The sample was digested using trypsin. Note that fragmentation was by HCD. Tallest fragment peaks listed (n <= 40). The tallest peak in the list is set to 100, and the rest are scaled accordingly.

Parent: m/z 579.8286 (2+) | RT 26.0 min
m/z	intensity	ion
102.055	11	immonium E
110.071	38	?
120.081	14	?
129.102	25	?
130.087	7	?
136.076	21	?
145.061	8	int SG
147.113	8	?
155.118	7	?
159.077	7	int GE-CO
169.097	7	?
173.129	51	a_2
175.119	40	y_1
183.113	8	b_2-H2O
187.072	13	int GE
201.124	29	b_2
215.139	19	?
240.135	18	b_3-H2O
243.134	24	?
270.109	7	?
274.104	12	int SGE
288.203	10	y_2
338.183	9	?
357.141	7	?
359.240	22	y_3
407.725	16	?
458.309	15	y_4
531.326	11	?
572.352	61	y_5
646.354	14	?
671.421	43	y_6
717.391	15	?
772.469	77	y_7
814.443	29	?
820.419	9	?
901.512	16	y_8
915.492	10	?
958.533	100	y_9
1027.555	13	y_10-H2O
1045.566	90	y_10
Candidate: LSGETVNVAIR
Confidence: confident, 99%
Modifications: none
Precursor mass error: +1.9 ppm
Intensity explained: 68%
Cleavages seen: 10 of 10